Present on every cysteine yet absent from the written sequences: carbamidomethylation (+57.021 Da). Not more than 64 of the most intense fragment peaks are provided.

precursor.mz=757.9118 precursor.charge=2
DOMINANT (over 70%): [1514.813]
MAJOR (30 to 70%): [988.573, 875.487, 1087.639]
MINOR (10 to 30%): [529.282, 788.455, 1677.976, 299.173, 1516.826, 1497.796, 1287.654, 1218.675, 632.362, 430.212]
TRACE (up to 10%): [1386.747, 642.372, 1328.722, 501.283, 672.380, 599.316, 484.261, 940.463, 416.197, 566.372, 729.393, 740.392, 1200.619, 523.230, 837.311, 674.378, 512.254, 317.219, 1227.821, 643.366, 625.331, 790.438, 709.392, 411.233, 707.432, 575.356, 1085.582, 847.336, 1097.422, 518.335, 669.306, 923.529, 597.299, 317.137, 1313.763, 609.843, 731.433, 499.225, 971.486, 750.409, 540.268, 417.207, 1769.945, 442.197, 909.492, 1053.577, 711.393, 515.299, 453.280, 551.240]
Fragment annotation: 540.268 [y4], 669.306 [y5], 940.463 [y8], 1200.619 [y10], 1287.654 [y11], 575.356 [b5], 625.331 [b11-H2O(2+)], 1514.813 [parent]
Assignment: KVSFLSALEEYTK
Confidence: 50%

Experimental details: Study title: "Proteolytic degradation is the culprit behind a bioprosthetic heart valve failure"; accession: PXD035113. The sample was taken from Homo sapiens. Protease used: trypsin. Mass spectrometer: maXis.